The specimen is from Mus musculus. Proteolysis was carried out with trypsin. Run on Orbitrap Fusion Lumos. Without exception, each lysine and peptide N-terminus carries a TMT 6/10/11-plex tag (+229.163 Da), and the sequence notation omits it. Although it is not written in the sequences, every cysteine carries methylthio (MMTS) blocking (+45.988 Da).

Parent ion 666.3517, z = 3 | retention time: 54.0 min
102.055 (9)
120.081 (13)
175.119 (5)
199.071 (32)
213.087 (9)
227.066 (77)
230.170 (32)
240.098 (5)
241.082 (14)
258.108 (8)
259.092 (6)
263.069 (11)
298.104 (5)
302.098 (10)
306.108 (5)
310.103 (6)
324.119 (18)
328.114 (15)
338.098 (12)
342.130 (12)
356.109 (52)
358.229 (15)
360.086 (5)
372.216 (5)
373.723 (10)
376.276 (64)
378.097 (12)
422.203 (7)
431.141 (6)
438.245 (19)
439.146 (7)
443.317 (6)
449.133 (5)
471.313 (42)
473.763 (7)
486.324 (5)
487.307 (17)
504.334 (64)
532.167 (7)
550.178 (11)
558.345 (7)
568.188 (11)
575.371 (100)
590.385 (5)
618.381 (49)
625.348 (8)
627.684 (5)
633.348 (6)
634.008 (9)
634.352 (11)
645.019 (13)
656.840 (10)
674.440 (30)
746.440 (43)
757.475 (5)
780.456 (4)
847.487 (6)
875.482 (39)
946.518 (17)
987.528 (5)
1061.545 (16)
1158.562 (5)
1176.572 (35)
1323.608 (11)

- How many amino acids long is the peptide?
  The peptide is 13 residues long.

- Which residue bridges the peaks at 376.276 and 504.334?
  The two peaks differ by 128.058; this matches glutamine (Q), residue mass 128.059.

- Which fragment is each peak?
    376.276 y_1 +K
  504.334 y_2 +Q
  575.371 y_3 +A
  674.440 y_4 +V
  358.229 b_1 +Q
  471.313 b_2 +I
  618.381 b_3 +F
  746.440 b_4 +Q
  875.482 b_5 +E
  946.518 b_6 +A
  1061.545 b_7 +D
  1176.572 b_8 +D
  1323.608 b_9 +M(+15.99)
  486.324 y_2-H2O
  487.307 y_2-NH3
  558.345 y_3-NH3
  757.475 y_5-CH4SO
  987.528 y_7-CH4SO
  1158.562 b_8-H2O
  443.317 a_2
  590.385 a_3
  847.487 a_5
  645.019 parent-CH4SO(3+)
  240.098 int. QE-H2O
  258.108 int. QE
  263.069 int. DM(+15.99)
  302.098 int. ADD
  378.097 int. DDM(+15.99)
  431.141 int. EADD
  449.133 int. ADDM(+15.99)
  102.055 imm(E)
  120.081 imm(F)
  230.170 intact tag

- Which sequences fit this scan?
  QIFQEADDM(+15.99)VAQK (confidence 99%)

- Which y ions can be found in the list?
  y1, y2, y3 and y4.